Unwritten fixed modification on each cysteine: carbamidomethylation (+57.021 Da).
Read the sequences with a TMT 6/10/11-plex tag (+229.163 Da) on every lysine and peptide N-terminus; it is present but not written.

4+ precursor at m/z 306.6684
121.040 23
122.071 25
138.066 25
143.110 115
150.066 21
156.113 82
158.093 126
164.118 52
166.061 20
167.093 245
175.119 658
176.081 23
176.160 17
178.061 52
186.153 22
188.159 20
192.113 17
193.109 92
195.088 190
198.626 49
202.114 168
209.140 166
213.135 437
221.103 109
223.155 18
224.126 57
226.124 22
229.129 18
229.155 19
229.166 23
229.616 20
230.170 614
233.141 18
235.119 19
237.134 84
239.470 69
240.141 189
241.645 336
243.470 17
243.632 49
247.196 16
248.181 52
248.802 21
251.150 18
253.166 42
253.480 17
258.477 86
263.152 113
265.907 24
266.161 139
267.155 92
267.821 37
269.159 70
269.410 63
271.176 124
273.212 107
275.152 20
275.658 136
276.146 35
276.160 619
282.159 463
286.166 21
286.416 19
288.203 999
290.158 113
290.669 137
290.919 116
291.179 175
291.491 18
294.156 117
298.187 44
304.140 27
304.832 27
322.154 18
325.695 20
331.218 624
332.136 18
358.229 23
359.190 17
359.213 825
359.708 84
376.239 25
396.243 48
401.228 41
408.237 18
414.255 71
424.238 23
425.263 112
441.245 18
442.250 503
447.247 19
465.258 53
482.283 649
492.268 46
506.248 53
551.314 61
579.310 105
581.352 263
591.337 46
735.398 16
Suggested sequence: EM[Oxidation]HVGHLR (near certain)
Mods: oxidation on M2 | Elemental formula: C49[13C]4H87N16[15N]O14S | Calculated monoisotopic mass: 1222.6444 Da | Precursor error: +0.1 ppm | Explained intensity: 66% | Cleavages seen: 7 of 7 | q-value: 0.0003 | Precursor neutral mass: 1222.644 Da | Residues the ladder does not order: none
Peak identities:
y2	288.203
b1	359.213
y1	175.119
y4	482.283
a1	331.218
tag ion	230.170
b2-CH4SO	442.250
y3++	213.135
y4++	241.645
y5	581.352
int GH-CO	167.093
int GH	195.088
y6+++	240.141
y5++	291.179
int HV-CO	209.140
precursor-CH4SO++++	290.669
y1-NH3	158.093
y2-NH3	271.176
int HVG	294.156
precursor-CH4SO++++ 13C	290.919
y3	425.263
b3-CH4SO	579.310
y6++	359.708
int HV	237.134
b2	506.248
y4-NH3	465.258
y3-NH3	408.237
b3++	322.154
int HL-CO	223.155
int HL	251.150
b5-CH4SO	735.398

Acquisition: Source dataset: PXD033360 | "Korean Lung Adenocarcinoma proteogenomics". Origin (species): Homo sapiens. Experimental condition: material: lung tissue; clinical group: never-smoker lung adenocarcinoma without EGFR or ALK alteration; extract: tryptic peptides, high-pH reversed-phase fraction, global proteome; fraction: 20. Proteins were proteolysed with trypsin. Precursors were fragmented using HCD; instrument: Q Exactive.